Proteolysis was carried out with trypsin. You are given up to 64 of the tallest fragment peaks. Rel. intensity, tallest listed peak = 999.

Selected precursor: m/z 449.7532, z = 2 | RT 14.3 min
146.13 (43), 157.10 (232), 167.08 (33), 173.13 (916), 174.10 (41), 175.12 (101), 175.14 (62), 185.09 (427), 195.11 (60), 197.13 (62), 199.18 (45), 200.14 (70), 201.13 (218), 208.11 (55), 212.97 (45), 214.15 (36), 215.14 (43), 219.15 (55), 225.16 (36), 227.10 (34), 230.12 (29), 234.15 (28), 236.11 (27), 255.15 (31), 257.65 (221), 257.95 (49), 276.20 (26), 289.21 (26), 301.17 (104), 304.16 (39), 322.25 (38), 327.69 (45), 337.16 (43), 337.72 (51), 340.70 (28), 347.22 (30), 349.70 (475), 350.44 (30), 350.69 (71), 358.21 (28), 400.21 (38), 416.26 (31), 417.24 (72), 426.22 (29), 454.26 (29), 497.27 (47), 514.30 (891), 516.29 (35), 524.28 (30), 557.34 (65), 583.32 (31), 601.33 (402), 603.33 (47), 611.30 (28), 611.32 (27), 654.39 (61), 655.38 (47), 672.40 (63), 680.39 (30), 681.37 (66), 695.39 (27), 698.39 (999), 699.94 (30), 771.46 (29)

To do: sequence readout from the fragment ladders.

The precursor's neutral mass is 897.492 Da, given m/z 449.7532 and charge 2+.

y series, C-terminal residue first, counted from water plus a proton (19.018):
y1 175.12: +156.10 = R
y2 304.16: +129.04 = E
y3 417.24: +113.08 = L/I
y4 514.30: +97.06 = P
y5 601.33: +87.03 = S
y6 698.39: +97.06 = P
Going from the last y ion to the whole peptide (MH+): 200.11 = a gap that may be L/I + S, or T + V (this step gives no order)

The steps fix (200.11 Da)PSPLER, where a mass stands for residues that they leave open. Mass does not tell L from I, so L stands for either.

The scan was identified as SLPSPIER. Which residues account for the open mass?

The gap of 200.11 is SL, calculated 200.116.
The peptide's calculated mass is 897.492 Da.

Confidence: 99%
Identified fragments:
175.12 y1
304.16 y2
417.24 y3
514.30 y4
257.65 y4^2
601.33 y5
301.17 y5^2
698.39 y6
349.70 y6^2
201.13 b2
400.21 y3-NH3
497.27 y4-NH3
583.32 y5-H2O
681.37 y6-NH3
173.13 a2
157.10 internal PS-CO
167.08 internal PS-H2O
185.09 internal PS